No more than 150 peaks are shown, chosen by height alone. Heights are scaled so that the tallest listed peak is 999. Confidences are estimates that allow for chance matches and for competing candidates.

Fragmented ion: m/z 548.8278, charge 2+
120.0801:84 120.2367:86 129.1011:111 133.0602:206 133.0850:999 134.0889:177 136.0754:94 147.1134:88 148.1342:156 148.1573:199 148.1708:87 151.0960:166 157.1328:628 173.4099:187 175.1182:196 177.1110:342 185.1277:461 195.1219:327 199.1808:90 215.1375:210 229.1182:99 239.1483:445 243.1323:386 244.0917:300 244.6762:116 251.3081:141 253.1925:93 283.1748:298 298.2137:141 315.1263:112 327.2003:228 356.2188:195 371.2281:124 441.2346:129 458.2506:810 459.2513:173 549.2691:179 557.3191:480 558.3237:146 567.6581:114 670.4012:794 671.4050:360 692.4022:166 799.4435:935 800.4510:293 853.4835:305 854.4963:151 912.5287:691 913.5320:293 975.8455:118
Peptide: ALLELVPWR (almost certain, 99%)
Mods: none | Elemental formula: C53H85N13O12 | Calculated mass: 1095.6441 Da | Precursor mass error: -2.7 ppm | Intensity explained: 52% | Backbone bonds with an ion: 6 of 8 | Observed mass: 1095.641 Da | Order taken from the database: A1-L2, P7-W8
Annotation: 157.1328 = a2; 175.1182 = y1; 185.1277 = b2; 215.1375 = int(LE-CO); 243.1323 = int(LE); 298.2137 = b3; 356.2188 = int(LLE); 458.2506 = y3; 459.2513 = y3 M+1; 557.3191 = y4; 558.3237 = y4 M+1; 670.4012 = y5; 671.4050 = y5 M+1; 799.4435 = y6; 800.4510 = y6 M+1; 912.5287 = y7; 913.5320 = y7 M+1

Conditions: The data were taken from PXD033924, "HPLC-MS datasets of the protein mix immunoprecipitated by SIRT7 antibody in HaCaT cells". The biological source of the sample is Homo sapiens. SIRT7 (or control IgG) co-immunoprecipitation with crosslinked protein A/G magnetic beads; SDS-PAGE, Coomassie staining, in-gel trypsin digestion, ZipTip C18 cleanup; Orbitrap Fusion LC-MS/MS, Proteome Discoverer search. The sample: strain: HaCaT; material: keratinocyte cell lysate; medium: DMEM with 10% fetal bovine serum. Enzymatic digestion was performed using trypsin. Spectra were acquired by HCD fragmentation; the instrument was Orbitrap Fusion.